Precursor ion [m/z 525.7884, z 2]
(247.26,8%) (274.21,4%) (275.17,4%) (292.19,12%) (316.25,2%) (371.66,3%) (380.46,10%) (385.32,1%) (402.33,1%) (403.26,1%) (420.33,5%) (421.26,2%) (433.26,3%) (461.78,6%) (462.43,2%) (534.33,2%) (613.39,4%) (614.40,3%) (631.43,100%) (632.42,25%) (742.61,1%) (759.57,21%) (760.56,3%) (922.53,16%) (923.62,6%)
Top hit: KYKPTSNGR
Est. probability: 99%
Formula: C45H75N15O14
Theoretical neutral mass: 1049.5618 Da
Matched intensity: 91%
Bond coverage: 4 of 8
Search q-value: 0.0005
Source protein: Large ribosomal subunit protein uL2 (rplB, P42919)
Residues: 5-13
What each peak is:
433.26  y4
631.43  y6
759.57  y7
380.46  y7²⁺
922.53  y8
461.78  y8²⁺
292.19  b2
420.33  b3
613.39  y6-H2O
274.21  b2-H2O
275.17  b2-NH3
402.33  b3-H2O
403.26  b3-NH3
421.26  b3 13C
632.42  y6 13C
760.56  y7 13C
923.62  y8 13C

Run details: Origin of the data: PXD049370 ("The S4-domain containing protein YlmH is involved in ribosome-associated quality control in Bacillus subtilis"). The origin of the sample is Bacillus subtilis subsp. subtilis str. 168. Sample details: strain: 168; material: cells; medium: LB; extract: anti-FLAG affinity pull-down, in-gel tryptic digest. The proteins were cleaved with trypsin. The mass spectrometer used for acquisition was Q Exactive Plus. Fragment m/z values are accurate only to about 0.5.